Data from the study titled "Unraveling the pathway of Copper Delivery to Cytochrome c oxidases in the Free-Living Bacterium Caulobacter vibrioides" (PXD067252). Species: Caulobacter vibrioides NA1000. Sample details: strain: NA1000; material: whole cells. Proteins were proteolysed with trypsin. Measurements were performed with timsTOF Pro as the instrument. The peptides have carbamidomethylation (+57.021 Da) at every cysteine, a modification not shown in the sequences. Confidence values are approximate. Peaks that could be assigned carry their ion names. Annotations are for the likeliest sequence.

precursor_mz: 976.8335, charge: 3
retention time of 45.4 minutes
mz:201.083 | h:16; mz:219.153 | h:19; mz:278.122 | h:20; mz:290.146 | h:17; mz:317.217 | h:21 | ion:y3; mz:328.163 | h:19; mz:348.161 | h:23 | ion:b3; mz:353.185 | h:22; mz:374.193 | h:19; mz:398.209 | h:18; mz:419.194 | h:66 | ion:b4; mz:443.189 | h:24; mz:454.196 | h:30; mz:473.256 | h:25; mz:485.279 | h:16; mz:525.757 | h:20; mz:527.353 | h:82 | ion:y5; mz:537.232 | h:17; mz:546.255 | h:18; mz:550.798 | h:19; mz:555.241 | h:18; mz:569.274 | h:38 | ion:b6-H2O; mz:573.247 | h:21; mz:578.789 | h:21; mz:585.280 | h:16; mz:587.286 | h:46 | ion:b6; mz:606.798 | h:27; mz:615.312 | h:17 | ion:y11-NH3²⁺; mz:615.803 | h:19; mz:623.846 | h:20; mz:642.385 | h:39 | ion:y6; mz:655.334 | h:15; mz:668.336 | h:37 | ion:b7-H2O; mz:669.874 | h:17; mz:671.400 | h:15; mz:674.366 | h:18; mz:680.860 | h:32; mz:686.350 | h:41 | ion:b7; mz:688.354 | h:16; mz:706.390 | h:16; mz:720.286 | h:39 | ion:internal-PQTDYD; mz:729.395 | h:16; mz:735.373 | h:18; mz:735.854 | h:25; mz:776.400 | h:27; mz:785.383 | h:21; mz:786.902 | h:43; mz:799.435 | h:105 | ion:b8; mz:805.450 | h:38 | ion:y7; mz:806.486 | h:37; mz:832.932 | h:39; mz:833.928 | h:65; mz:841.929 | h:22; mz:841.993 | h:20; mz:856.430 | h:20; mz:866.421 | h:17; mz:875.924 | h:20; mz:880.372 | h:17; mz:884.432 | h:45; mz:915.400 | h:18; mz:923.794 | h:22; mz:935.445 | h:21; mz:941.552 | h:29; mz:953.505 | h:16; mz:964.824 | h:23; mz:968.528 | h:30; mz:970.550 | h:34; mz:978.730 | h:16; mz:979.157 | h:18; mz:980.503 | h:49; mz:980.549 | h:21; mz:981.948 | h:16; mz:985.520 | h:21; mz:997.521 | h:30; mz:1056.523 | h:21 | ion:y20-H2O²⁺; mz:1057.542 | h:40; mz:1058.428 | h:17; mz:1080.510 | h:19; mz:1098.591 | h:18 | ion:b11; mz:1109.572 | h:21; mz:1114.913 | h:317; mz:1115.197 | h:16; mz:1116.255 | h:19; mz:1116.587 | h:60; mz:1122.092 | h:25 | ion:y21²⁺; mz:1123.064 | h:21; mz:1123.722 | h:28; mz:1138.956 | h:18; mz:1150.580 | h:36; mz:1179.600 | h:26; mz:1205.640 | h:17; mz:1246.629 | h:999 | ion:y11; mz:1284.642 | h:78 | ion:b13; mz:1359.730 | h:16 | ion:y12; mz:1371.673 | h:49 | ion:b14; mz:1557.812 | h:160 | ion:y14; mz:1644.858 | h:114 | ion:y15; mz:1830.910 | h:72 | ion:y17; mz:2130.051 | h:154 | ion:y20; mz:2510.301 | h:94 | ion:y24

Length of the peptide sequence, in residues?
It has 28 residues.

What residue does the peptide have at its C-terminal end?
Lysine (K).

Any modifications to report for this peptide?
No, none to report.

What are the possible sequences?
EAFAPAVLGLEGESPTLPQTDYDPIVAK
Posterior probability: 0.98
Also possible: none in contention

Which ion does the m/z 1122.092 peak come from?
At m/z 1122.092 the ion is y21²⁺, which denotes the last 21 residues (LGLEGESPTLPQTDYDPIVAK), charge 2+.

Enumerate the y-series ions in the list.
y3, y5, y6, y7, y11, y12, y14, y15, y17, y20, y21 and y24.